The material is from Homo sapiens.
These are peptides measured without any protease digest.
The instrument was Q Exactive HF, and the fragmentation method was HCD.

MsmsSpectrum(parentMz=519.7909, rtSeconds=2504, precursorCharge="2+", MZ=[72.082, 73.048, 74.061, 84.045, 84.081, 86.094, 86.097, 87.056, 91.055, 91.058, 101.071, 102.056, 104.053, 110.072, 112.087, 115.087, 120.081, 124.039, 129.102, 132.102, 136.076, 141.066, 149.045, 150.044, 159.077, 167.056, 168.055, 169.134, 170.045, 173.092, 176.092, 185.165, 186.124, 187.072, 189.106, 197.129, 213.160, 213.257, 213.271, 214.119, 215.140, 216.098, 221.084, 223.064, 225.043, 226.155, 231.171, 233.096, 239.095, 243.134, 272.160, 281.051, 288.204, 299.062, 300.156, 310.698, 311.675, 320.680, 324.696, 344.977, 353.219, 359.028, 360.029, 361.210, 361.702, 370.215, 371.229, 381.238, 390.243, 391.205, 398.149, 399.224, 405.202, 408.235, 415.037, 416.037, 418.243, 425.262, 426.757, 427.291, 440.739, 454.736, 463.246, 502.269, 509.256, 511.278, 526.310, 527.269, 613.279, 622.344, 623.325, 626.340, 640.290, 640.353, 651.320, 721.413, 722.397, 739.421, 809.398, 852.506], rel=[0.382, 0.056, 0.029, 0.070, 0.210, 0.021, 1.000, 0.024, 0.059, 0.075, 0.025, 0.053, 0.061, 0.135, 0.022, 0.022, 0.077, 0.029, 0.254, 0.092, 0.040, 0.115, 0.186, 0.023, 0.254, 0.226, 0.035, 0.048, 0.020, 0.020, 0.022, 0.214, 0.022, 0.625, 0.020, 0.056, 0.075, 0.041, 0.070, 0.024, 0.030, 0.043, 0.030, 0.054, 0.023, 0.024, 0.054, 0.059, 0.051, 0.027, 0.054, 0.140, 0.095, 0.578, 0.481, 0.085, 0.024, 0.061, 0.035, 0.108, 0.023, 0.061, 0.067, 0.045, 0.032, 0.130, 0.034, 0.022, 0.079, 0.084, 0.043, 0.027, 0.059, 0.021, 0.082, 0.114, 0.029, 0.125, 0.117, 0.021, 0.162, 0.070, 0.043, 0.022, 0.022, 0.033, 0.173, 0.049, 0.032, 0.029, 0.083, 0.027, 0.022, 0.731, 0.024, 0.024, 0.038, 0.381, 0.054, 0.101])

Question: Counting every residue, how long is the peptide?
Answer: The peptide has 9 residues.

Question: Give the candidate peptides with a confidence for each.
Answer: GELVNTHRL
Estimated probability: 0.99

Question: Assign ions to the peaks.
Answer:
mz,ion
86.097,Imm-L/I
640.353,y5
187.072,b2
300.156,b3
72.082,Imm-V
739.421,y6
159.077,a2
185.165,int. LV-CO
526.310,y4
110.072,Imm-H
370.215,y6 2+
425.262,y3
426.757,y7 2+
852.506,y7
288.204,y2
132.102,y1
623.325,y5-NH3
213.160,int. LV
84.045,Imm-E-H2O
320.680,y5 2+
272.160,a3
102.056,Imm-E
361.210,y6-H2O 2+
216.098,int. NT
722.397,y6-NH3
371.229,a4
511.278,p-NH3 2+
361.702,y6-NH3 2+
215.140,int. EL-CO
74.061,Imm-T
622.344,y5-H2O
418.243,y7-NH3 2+
243.134,int. EL
399.224,b4
87.056,Imm-N
311.675,y5-H2O 2+
721.413,y6-H2O
214.119,int. VN
186.124,int. VN-CO
509.256,int. NTHR
112.087,Imm-R-NH3
408.235,y3-NH3

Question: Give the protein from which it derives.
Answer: Ras GTPase-activating-like protein IQGAP3 (IQGAP3, Q86VI3), residues 1284 to 1292.

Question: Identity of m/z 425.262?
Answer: Peak m/z 425.262 -> y3: the last 3 residues (HRL), charge 1+.

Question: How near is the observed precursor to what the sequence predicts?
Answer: The calculated value is m/z 519.7882, and the resulting error is +5.2 ppm.